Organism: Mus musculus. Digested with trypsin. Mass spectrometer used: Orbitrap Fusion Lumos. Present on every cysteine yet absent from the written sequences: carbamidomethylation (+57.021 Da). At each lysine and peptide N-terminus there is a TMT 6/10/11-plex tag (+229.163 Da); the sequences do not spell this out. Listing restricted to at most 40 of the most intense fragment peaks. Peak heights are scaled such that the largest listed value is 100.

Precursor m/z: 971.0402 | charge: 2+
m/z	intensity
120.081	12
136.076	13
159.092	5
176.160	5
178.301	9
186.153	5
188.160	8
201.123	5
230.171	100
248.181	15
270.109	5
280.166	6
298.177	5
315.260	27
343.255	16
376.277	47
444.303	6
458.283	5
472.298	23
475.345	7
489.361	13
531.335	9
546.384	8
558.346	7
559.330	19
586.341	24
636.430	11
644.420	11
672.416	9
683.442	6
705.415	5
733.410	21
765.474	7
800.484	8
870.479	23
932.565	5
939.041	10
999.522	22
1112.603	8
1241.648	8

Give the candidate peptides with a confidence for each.
IESLM[Oxidation]DEIEFLK
Probability correct: 99%

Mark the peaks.
120.081: imm. F | 230.171: intact tag | 315.260: a1 | 343.255: b1 | 376.277: y1 | 444.303: a2 | 472.298: b2 | 489.361: y2 | 531.335: a3 | 559.330: b3 | 636.430: y3 | 644.420: a4 | 672.416: b4 | 765.474: y4 | 870.479: b6-CH4SO | 939.041: precursor-CH4SO 2+ | 999.522: b7-CH4SO | 1112.603: b8-CH4SO | 1241.648: b9-CH4SO
Probably co-isolated: VEGAFPVTMLPGDGVGPELMHAVK (3+), giving 458.283: b2 | 475.345: y2 | 546.384: y3 | 586.341: b4 | 683.442: y4 | 733.410: b5